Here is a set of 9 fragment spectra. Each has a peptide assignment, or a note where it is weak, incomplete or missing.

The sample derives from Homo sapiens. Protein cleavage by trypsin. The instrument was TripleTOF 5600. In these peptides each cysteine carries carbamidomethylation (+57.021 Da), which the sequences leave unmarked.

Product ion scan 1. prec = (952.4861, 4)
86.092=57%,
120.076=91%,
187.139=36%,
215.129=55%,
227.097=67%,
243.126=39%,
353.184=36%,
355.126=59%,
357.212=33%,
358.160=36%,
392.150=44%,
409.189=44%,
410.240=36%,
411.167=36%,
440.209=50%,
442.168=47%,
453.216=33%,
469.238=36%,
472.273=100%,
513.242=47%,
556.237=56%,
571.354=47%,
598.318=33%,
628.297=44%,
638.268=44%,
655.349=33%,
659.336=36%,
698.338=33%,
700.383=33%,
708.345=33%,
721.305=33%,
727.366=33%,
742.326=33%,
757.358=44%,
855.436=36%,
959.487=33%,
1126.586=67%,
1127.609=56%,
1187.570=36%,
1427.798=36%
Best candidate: ELQQENIISFFEDNFVPEISVTTPSQNEVPEVK
Reliability: possible
Peak annotations:
m/z 472.273: y4
m/z 1126.586: y10
m/z 556.237: PSQNE internal
m/z 571.354: y5
m/z 392.150: FED internal
m/z 628.297: b5
m/z 353.184: b3-H2O
m/z 855.436: b7
m/z 357.212: y3-H2O
m/z 700.383: y6
m/z 742.326: b6

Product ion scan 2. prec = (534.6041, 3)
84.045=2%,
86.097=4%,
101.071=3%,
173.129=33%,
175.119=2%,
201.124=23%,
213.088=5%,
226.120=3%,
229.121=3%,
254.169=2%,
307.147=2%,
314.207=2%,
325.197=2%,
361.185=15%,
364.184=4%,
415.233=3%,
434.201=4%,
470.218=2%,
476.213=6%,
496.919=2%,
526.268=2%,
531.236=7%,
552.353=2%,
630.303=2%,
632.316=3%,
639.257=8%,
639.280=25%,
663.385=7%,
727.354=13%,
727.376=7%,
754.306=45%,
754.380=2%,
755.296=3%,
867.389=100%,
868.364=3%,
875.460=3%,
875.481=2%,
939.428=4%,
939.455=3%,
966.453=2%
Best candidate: LPQPVQPDPVSHCK
Reliability: probable
Peak annotations:
m/z 727.354: y6
m/z 663.385: b6
m/z 531.236: y4
m/z 86.097: L/I immonium
m/z 364.184: y6^2
m/z 939.428: y8
m/z 875.460: b8
m/z 101.071: Q immonium
m/z 632.316: y11^2
m/z 307.147: y2
m/z 84.045: Q-NH3 immonium
m/z 630.303: y5
m/z 470.218: y8^2

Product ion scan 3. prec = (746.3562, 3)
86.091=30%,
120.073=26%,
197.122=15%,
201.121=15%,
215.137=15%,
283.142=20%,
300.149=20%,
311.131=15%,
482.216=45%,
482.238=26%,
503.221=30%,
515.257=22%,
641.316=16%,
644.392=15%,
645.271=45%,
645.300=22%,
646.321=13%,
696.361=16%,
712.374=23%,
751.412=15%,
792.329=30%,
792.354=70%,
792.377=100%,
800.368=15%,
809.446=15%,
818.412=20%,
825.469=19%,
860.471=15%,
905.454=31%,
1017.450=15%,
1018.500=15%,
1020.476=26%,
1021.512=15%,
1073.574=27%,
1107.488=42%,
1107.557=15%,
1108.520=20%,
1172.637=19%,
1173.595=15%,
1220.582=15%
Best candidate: ALDNTPEFELSDIFYFCR
Reliability: probable
Peak annotations:
m/z 792.354: y5
m/z 482.216: y3
m/z 645.271: y4
m/z 1107.488: y8
m/z 1020.476: y7
m/z 1220.582: y9
m/z 1017.450: b9

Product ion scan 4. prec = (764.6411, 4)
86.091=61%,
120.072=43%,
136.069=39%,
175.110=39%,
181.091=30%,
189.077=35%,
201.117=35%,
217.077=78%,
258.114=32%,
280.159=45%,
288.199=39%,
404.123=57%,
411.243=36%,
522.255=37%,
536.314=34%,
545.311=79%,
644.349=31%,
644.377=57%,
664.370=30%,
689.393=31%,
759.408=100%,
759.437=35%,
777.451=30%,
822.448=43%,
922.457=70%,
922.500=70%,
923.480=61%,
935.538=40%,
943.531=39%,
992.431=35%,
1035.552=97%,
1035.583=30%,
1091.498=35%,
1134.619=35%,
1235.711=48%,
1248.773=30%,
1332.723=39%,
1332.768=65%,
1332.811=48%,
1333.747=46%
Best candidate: SELSGNFEQVIVGMMTPTVLYDVQELR
Reliability: probable
Peak annotations:
m/z 759.408: y6
m/z 1035.552: y8
m/z 545.311: y4
m/z 922.457: y7
m/z 644.377: y5
m/z 288.199: y2
m/z 1332.723: y11
m/z 1134.619: y9
m/z 992.431: b9
m/z 1091.498: b10

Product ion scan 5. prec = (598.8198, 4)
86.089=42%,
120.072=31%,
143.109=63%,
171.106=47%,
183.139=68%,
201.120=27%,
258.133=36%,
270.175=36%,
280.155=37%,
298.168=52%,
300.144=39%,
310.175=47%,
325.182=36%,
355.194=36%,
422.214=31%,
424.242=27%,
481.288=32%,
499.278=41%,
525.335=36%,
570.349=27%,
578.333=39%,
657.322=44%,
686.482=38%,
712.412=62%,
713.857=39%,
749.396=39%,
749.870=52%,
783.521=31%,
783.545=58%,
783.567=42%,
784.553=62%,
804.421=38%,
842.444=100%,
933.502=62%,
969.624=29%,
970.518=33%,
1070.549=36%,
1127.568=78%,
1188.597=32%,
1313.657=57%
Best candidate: AVATVGPISVAIDAGHESFLFYK
Reliability: probable
Peak annotations:
m/z 1127.568: y9
m/z 310.175: y2
m/z 657.322: y11^2
m/z 499.278: b6
m/z 578.333: b7-H2O
m/z 713.857: y12^2
m/z 804.421: y6
m/z 325.182: b4-H2O
m/z 1070.549: y8
m/z 481.288: b6-H2O

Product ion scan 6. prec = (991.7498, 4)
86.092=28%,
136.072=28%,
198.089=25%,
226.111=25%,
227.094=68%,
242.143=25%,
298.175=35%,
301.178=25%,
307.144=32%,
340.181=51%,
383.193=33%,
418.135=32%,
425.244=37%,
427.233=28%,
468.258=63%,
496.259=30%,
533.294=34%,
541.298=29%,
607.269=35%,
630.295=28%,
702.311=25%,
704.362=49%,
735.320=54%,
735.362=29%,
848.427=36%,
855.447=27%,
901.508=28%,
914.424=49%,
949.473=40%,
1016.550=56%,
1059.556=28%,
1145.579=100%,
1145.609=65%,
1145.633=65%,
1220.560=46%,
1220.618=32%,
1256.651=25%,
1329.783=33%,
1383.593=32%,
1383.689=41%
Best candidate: EGILQYCQEVYPELQITNVVEANQPVTIQNWCK
Reliability: probable
Peak annotations:
m/z 1145.579: y9
m/z 735.320: y5
m/z 704.362: b6
m/z 1220.560: b10
m/z 298.175: PVT internal
m/z 607.269: y4
m/z 307.144: y2
m/z 541.298: b5

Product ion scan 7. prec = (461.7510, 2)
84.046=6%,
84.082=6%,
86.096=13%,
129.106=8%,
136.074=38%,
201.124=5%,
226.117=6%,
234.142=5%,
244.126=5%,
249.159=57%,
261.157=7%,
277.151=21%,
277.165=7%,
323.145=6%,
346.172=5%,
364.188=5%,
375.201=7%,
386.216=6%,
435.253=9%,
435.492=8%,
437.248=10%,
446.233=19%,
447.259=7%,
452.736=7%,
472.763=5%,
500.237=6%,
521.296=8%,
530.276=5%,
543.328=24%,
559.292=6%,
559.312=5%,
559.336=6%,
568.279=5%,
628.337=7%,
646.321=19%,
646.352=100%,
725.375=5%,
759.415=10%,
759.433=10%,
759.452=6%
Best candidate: YLSLANNK
Reliability: confident
Peak annotations:
m/z 646.352: y6
m/z 249.159: a2
m/z 136.074: Y immonium
m/z 277.151: b2
m/z 446.233: y4
m/z 86.096: L/I immonium
m/z 759.433: y7
m/z 375.201: y3
m/z 261.157: y2
m/z 628.337: y6-H2O
m/z 84.082: K-NH3 immonium
m/z 346.172: b3-H2O
m/z 364.188: b3
m/z 201.124: LS internal
m/z 559.312: y5
m/z 244.126: y2-NH3

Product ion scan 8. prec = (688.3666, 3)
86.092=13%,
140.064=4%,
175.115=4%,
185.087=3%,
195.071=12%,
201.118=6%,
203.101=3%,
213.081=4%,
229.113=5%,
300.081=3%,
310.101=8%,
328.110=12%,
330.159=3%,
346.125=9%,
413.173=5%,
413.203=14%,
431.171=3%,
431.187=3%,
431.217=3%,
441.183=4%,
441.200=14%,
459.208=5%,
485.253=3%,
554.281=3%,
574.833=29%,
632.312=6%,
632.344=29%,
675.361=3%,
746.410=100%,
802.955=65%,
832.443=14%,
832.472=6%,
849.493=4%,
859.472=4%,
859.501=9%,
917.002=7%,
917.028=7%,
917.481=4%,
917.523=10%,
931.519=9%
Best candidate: ETDLLLDDSLVSIFGNRR
Reliability: probable
Peak annotations:
m/z 746.410: y13^2
m/z 802.955: y14^2
m/z 632.344: y11^2
m/z 574.833: y10^2
m/z 832.443: y7-NH3
m/z 441.200: b4-H2O
m/z 328.110: b3-H2O
m/z 346.125: b3
m/z 931.519: y8-NH3
m/z 917.002: y16^2
m/z 459.208: b4
m/z 859.472: y15^2
m/z 431.217: a4
m/z 485.253: y4-NH3
m/z 203.101: a2
m/z 554.281: b5-H2O

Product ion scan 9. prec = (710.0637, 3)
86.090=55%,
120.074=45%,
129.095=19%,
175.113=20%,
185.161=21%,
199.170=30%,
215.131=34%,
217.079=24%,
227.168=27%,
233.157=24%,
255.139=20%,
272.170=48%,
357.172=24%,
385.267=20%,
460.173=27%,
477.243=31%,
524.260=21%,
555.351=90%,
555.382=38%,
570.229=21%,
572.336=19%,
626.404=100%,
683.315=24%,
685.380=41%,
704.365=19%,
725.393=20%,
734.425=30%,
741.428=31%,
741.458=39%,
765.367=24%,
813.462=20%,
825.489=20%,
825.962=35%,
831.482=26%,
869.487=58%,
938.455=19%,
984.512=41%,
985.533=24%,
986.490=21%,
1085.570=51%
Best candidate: LLLQDTFLVTDQDAGLLPR
Reliability: probable
Peak annotations:
m/z 626.404: y6
m/z 555.351: y5
m/z 869.487: y8
m/z 1085.570: y10
m/z 272.170: y2
m/z 984.512: y9
m/z 741.428: y7
m/z 813.462: b7-H2O